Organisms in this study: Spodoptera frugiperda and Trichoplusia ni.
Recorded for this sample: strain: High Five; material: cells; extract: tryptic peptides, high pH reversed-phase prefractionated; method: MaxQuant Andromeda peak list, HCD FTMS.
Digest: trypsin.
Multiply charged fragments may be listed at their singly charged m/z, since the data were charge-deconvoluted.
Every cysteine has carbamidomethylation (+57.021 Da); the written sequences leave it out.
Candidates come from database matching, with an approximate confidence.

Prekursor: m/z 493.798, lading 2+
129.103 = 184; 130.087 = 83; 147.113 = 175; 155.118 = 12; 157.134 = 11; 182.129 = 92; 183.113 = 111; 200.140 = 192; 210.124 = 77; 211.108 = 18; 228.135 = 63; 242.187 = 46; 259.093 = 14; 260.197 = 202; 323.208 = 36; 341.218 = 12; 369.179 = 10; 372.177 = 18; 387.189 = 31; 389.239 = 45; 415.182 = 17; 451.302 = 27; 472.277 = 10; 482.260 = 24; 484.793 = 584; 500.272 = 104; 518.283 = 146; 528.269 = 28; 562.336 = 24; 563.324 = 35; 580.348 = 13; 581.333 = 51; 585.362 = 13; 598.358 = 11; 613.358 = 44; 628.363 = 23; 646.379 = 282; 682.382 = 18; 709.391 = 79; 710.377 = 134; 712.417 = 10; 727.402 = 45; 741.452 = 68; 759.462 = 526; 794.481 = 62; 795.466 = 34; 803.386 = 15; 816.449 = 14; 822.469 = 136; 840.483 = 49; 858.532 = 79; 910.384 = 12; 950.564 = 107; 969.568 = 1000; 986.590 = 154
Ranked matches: {"QVIKEELK": 0.99}
Mods: none | Source protein: Phosphomannomutase (LOC113508098, A0A7E5X131) | Protein's organism: Trichoplusia ni | Precursor neutral mass: 985.581 Da
Explained peaks: {"y(1)-H2O": 129.103, "y(1)-NH3": 130.087, "y(1)": 147.113, "a(2)": 200.140, "b(2)-H2O": 210.124, "b(2)-NH3": 211.108, "b(2)": 228.135, "y(2)-H2O": 242.187, "internal EE": 259.093, "y(2)": 260.197, "b(3)-H2O": 323.208, "b(3)": 341.218, "internal KEE-H2O": 369.179, "internal EEL": 372.177, "internal KEE": 387.189, "y(3)": 389.239, "b(4)-H2O": 451.302, "parent-H2O++": 484.793, "y(4)-H2O": 500.272, "y(4)": 518.283, "b(5)-H2O": 580.348, "b(5)-NH3": 581.333, "b(5)": 598.358, "y(5)-H2O": 628.363, "y(5)": 646.379, "b(6)-H2O": 709.391, "b(6)-NH3": 710.377, "b(6)": 727.402, "y(6)-H2O": 741.452, "y(6)": 759.462, "b(7)-H2O": 822.469, "b(7)": 840.483, "y(7)": 858.532, "parent": 986.590}